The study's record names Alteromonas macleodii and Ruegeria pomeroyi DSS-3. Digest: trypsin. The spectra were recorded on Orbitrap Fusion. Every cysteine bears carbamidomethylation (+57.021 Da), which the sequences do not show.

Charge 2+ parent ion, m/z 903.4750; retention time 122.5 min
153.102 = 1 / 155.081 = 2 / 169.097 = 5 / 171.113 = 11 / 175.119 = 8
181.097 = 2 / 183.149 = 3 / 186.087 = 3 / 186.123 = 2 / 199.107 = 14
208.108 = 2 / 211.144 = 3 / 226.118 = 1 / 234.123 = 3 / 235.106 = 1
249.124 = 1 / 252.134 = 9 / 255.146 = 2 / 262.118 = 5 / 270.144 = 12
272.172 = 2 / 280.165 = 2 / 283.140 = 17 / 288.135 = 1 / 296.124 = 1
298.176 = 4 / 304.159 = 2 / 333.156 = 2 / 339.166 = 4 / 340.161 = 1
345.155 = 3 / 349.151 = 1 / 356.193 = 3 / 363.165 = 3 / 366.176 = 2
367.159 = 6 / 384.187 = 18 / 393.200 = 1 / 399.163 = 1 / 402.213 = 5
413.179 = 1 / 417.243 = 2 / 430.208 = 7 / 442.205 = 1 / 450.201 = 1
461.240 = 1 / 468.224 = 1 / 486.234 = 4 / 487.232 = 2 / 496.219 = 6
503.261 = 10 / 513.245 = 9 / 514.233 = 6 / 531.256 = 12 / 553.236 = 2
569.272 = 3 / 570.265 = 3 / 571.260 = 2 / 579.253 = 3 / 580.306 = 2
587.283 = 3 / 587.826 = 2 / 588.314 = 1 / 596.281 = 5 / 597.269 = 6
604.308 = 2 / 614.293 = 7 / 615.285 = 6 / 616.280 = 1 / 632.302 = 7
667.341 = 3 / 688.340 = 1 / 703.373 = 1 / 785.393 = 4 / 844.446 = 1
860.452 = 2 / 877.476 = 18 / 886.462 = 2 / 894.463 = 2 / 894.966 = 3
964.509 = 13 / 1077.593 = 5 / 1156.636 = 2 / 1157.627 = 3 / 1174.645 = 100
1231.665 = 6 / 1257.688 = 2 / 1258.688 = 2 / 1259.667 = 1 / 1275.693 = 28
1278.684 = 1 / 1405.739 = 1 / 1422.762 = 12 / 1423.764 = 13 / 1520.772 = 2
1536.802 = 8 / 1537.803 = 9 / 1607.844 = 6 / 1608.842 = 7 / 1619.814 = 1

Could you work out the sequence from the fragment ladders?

Precursor m/z 903.4750, charge 2+, neutral mass 1804.935 Da.

y ions in order from the C-terminus, measured from water plus a proton (19.018):
y1 175.119: +156.101 = R
y2 304.159: +129.040 = E
y3 417.243: +113.084 = L/I
y4 580.306: +163.063 = Y
y5 667.341: +87.035 = S
y7 877.476: +210.135 = a gap that fits L/I + P (order open)
y8 964.509: +87.033 = S
y9 1077.593: +113.084 = L/I
y10 1174.645: +97.052 = P
y11 1275.693: +101.048 = T
y12 1422.762: +147.069 = F
y13 1536.802: +114.040 = N
y14 1607.844: +71.042 = A
From the end of the y ladder to the whole peptide (MH+): 198.10 = a gap that fits P + T (order open)

The b series is read from the N-terminus and starts from a proton (1.007):
b2 199.107: +198.100 = a gap that fits P + T (order open)
b3 270.144: +71.037 = A
b4 384.187: +114.043 = N
b5 531.256: +147.069 = F
b6 632.302: +101.046 = T

These steps get as far as {198.100}ANFTPLS{210.135}SYLER, leaving the gaps open. Leu and Ile weigh the same, so both are written L.

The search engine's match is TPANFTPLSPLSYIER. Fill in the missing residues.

The gap of 198.100 is TP, calculated 198.100.
The gap of 210.135 is PL, calculated 210.137.
Total: 1804.936 Da calculated, 1804.935 Da from the precursor.

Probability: 99%
Labelled peaks: 175.119 y1 | 304.159 y2 | 417.243 y3 | 580.306 y4 | 667.341 y5 | 877.476 y7 | 964.509 y8 | 1077.593 y9 | 1174.645 y10 | 587.826 y10(2+) | 1275.693 y11 | 1422.762 y12 | 1536.802 y13 | 1607.844 y14 | 199.107 b2 | 270.144 b3 | 384.187 b4 | 531.256 b5 | 632.302 b6 | 860.452 y7-NH3 | 1156.636 y10-H2O | 1157.627 y10-NH3 | 1257.688 y11-H2O | 1405.739 y12-NH3 | 703.373 y12-NH3(2+) | 181.097 b2-H2O | 252.134 b3-H2O | 366.176 b4-H2O | 367.159 b4-NH3 | 513.245 b5-H2O | 514.233 b5-NH3 | 614.293 b6-H2O | 171.113 a2 | 356.193 a4 | 503.261 a5 | 604.308 a6 | 894.463 p-H2O(2+) | 894.966 p-NH3(2+) | 169.097 internal PA | 183.149 internal PL-CO | 186.087 internal AN | 211.144 internal PL | 234.123 internal NF-CO | 249.124 internal FT | 262.118 internal NF | 280.165 internal PLS-H2O | 283.140 internal PAN | 298.176 internal PLS | 333.156 internal ANF | 345.155 internal NFT-H2O | 363.165 internal NFT | 430.208 internal PANF | 461.240 internal PLSY | 1258.688 y11-H2O+i | 1423.764 y12+i | 1537.803 y13+i | 1608.842 y14+i